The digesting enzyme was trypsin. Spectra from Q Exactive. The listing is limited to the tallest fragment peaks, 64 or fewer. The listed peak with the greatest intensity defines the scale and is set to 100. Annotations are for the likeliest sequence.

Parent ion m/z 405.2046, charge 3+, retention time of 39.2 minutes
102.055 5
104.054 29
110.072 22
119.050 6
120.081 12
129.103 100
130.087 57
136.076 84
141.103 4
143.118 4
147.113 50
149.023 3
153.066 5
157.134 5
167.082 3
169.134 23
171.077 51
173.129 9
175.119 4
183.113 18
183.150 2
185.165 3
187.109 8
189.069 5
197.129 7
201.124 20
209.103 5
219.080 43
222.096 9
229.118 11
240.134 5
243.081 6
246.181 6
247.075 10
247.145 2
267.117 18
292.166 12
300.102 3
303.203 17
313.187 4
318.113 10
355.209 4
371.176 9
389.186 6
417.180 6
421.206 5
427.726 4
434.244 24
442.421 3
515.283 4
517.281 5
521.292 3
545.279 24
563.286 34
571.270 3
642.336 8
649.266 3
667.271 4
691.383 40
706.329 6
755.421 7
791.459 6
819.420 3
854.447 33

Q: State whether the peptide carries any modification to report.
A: Negative.

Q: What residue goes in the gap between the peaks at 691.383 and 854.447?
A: They sit 163.064 apart, and that matches tyrosine (Y) (residue mass 163.063).

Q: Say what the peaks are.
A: 147.113 [y1] | 246.181 [y2] | 303.203 [y3] | 434.244 [y4] | 563.286 [y5] | 691.383 [y6] | 854.447 [y7] | 427.726 [y7^2] | 229.118 [b2] | 129.103 [y1-H2O] | 130.087 [y1-NH3] | 545.279 [y5-H2O] | 201.124 [a2] | 189.069 [int MG] | 219.080 [int DM-CO] | 247.075 [int DM] | 292.166 [int YK] | 300.102 [int EMG-H2O] | 318.113 [int EMG] | 371.176 [int KEM-H2O] | 389.186 [int KEM] | 417.180 [int EMGV] | 421.206 [int YKE] | 102.055 [Imm-E] | 104.054 [Imm-M] | 136.076 [Imm-Y]

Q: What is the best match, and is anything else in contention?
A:
1. LDMYKEMGVK: confident, 99%

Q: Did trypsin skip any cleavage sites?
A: 1, C-terminal to K5.

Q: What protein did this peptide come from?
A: 4-phosphoerythronate dehydrogenase (pdxB, A0A0B7GX89, Treponema phagedenis), residues 62 to 71.

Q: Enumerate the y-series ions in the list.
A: y1, y2, y3, y4, y5, y6 and y7.

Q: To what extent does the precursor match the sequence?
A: The calculated m/z equals 405.2034; accordingly, the error equals +3.0 ppm.